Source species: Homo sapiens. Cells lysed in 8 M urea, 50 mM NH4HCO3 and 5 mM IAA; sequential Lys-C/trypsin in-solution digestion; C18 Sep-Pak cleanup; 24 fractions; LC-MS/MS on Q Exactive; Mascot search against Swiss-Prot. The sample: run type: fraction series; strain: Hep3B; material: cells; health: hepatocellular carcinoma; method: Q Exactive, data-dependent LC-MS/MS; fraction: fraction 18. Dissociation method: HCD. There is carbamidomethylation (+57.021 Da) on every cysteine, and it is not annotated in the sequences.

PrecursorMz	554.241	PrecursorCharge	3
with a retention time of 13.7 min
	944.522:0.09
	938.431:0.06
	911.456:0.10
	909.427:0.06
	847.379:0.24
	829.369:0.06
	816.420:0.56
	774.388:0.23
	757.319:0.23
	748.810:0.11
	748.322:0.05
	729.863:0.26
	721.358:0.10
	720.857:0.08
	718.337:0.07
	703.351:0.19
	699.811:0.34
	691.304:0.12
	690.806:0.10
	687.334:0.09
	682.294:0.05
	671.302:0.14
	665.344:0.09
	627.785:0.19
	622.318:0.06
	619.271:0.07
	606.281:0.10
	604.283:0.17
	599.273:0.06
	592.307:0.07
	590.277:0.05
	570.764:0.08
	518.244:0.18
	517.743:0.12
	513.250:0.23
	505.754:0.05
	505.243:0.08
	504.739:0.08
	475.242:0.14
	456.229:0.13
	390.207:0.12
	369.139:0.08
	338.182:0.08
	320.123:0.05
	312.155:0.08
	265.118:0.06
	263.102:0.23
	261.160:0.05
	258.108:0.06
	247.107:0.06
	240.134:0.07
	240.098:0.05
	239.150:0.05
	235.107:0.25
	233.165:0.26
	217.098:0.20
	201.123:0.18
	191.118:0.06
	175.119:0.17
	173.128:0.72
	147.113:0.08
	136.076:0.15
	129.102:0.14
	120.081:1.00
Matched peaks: 175.12 (y1 +R); 338.18 (y2 +Y); 475.24 (y3 +H); 604.28 (y4 +E); 703.35 (y5 +V); 774.39 (y6 +A); 911.46 (y7 +H); 456.23 (y7++); 513.25 (y8++ +N); 570.76 (y9++ +N(deam)); 599.27 (y10++ +G); 627.79 (y11++ +G); 671.30 (y12++ +S); 699.81 (y13++ +G); 757.32 (y14++ +D); 263.10 (b2 +FD); 320.12 (b3 +G); 504.74 (y8-NH3++); 619.27 (y11-NH3++); 690.81 (y13-H2O++); 691.30 (y13-NH3++); 748.32 (y14-H2O++); 748.81 (y14-NH3++); 235.11 (a2); 120.08 (imm(F)); 136.08 (imm(Y)); 505.24 (y8-NH3++ isotope)
First choice: FDGSGGN(deam)NHAVEHYR (strong, 90%); or FDGSGGNN(deam)HAVEHYR (very weak, 10%)
Chemical formula: C70H97N23O25
Theoretical neutral mass: 1659.7026 Da
Matched intensity: 50%
Cleavages seen: 14 of 14
Taxon: Homo sapiens